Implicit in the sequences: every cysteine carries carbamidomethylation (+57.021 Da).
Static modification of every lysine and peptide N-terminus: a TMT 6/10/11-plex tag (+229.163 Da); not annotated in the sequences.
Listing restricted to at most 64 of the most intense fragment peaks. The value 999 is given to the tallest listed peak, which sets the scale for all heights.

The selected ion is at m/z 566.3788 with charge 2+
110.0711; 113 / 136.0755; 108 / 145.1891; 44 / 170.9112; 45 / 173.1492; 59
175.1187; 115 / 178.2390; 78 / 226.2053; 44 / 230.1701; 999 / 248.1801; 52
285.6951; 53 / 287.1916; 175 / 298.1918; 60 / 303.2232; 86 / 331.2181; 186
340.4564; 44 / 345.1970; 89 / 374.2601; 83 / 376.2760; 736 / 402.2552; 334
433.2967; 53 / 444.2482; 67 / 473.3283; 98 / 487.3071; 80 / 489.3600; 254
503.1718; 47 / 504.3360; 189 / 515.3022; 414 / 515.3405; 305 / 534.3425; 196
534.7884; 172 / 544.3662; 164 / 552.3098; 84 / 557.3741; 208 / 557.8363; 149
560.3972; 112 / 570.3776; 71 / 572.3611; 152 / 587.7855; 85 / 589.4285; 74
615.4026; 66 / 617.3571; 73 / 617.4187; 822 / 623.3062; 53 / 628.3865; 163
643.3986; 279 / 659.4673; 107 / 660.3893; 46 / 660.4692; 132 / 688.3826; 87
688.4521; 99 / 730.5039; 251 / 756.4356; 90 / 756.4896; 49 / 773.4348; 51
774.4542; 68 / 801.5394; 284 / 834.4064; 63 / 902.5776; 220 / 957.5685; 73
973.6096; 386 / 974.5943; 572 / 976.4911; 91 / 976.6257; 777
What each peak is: y1 +K 376.2760; y2 +L 489.3600; y3 +A 560.3972; y4 +G 617.4187; y5 +I 730.5039; y6 +A 801.5394; b1 +T 331.2181; b2 +A 402.2552; b3 +I 515.3405; b4 +G 572.3611; b5 +A 643.3986; b6 +L 756.4896; a1 303.2232; a2 374.2601; a4 544.3662; a5 615.4026; precursor-H2O++ 557.3741; intact tag 230.1701
Best match: TAIGALK, probability 99%
PTMs: only the fixed ones
Chemical formula: C46[13C]8H96N10[15N]2O13
Matched intensity: 47%
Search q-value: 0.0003
From protein: 26S proteasome non-ATPase regulatory subunit 13 (PSMD13, A0ABI7W4U7)
Species: Felis catus

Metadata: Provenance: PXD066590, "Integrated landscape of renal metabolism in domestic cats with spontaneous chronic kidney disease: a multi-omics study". Species: Felis catus. Sample conditions: material: kidney medulla. Protease for the digest: trypsin. Mass spectrometer: Orbitrap Fusion Lumos.